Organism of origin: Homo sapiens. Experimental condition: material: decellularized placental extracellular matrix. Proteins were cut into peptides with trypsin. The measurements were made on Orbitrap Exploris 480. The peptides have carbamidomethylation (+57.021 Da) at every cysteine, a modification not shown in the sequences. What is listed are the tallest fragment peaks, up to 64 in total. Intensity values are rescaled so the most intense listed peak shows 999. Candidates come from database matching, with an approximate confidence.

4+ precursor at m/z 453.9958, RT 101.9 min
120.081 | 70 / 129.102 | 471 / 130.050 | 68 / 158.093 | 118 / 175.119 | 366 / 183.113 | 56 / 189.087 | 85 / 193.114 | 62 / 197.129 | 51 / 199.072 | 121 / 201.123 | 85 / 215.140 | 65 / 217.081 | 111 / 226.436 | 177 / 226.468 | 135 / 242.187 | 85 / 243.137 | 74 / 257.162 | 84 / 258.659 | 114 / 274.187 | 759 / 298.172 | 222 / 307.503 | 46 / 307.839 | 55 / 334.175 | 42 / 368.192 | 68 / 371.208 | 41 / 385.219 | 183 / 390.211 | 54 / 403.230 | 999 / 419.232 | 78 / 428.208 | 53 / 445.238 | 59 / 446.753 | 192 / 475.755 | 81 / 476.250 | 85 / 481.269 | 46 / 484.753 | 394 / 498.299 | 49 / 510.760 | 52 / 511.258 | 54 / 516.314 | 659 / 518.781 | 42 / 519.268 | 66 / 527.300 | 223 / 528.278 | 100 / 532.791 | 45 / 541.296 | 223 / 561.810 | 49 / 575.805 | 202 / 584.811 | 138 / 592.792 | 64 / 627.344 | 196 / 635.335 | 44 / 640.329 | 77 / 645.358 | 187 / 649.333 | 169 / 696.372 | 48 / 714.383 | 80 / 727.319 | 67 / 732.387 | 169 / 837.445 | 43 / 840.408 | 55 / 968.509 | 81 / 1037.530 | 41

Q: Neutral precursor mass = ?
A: It comes to 1811.954 Da, via (m/z − 1.00728) × 4.

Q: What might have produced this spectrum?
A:
1. LKNKHESMISELEVR (prob. 98%)

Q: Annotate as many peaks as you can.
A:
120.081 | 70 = none / 129.102 | 471 = none / 130.050 | 68 = none / 158.093 | 118 = y1-NH3 / 175.119 | 366 = y1 / 183.113 | 56 = int. IS-H2O / 189.087 | 85 = int. ES-CO / 193.114 | 62 = y3-H2O++ / 197.129 | 51 = none / 199.072 | 121 = int. ES-H2O / 201.123 | 85 = int. IS / 215.140 | 65 = none / 217.081 | 111 = int. ES / 226.436 | 177 = none / 226.468 | 135 = none / 242.187 | 85 = b2 / 243.137 | 74 = none / 257.162 | 84 = y2-NH3 / 258.659 | 114 = y4++ / 274.187 | 759 = y2 / 298.172 | 222 = none / 307.503 | 46 = none / 307.839 | 55 = none / 334.175 | 42 = none / 368.192 | 68 = none / 371.208 | 41 = none / 385.219 | 183 = y3-H2O / 390.211 | 54 = b10+++ / 403.230 | 999 = y3 / 419.232 | 78 = b7++ / 428.208 | 53 = none / 445.238 | 59 = none / 446.753 | 192 = none / 475.755 | 81 = none / 476.250 | 85 = none / 481.269 | 46 = none / 484.753 | 394 = b8++ / 498.299 | 49 = y4-H2O / 510.760 | 52 = none / 511.258 | 54 = none / 516.314 | 659 = y4 / 518.781 | 42 = none / 519.268 | 66 = none / 527.300 | 223 = none / 528.278 | 100 = none / 532.791 | 45 = none / 541.296 | 223 = b9++ / 561.810 | 49 = none / 575.805 | 202 = b10-H2O++ / 584.811 | 138 = b10++ / 592.792 | 64 = none / 627.344 | 196 = y5-H2O / 635.335 | 44 = none / 640.329 | 77 = b11-H2O++ / 645.358 | 187 = y5 / 649.333 | 169 = b11++ / 696.372 | 48 = none / 714.383 | 80 = y6-H2O / 727.319 | 67 = none / 732.387 | 169 = y6 / 837.445 | 43 = none / 840.408 | 55 = none / 968.509 | 81 = none / 1037.530 | 41 = none

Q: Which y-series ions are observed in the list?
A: y1, y2, y3, y4, y5 and y6.